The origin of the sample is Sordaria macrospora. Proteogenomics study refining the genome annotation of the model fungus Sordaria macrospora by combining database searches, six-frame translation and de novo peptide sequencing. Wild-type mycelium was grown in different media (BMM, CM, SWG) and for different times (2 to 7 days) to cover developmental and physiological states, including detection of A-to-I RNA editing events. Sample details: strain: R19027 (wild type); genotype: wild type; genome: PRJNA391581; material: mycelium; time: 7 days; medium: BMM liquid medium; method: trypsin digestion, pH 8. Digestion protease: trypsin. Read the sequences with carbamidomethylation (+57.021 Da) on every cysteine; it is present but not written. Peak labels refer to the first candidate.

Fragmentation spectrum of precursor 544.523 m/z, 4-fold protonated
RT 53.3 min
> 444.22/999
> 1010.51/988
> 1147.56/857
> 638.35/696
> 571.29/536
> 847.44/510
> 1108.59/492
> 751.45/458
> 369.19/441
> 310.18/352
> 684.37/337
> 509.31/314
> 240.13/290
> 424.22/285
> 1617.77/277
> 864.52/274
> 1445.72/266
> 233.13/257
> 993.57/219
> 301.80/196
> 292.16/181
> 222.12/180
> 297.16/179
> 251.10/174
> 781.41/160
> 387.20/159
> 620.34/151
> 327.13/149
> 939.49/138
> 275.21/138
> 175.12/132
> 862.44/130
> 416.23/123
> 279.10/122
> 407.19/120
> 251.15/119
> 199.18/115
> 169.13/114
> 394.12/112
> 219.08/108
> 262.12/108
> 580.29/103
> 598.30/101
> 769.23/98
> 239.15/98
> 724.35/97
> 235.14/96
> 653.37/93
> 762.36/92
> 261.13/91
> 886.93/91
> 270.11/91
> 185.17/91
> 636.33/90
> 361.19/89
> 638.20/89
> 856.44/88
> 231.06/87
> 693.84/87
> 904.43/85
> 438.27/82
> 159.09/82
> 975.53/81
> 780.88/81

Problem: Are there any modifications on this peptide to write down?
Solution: The answer is no.

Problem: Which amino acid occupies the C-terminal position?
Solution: Lysine, i.e. K.

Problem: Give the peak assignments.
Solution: 222.12: b4-H2O++ | 239.15: b2-H2O | 240.13: b2-NH3 | 251.15: internal LH | 262.12: internal FN | 270.11: internal PGD | 292.16: y2-H2O | 310.18: y2 | 327.13: internal YY | 387.20: b3-NH3 | 407.19: y3-NH3 | 424.22: y3 | 444.22: b4-NH3 | 571.29: y4 | 598.30: b6-NH3 | 684.37: y5 | 780.88: y12++ | 847.44: y6 | 1010.51: y7 | 1147.56: y8 | 1445.72: y11 | 1617.77: y13

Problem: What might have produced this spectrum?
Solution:
  QKFGPGDGQLHYYLFNYK, probability 99%
Likely interfering peptide: MDDYDELIEAYKK (3+, m/z 544.92): 275.21: y2 | 438.27: y3 | 509.31: y4 | 638.35: y5 | 769.23: b6 | 864.52: y7 | 993.57: y8 | 1108.59: y9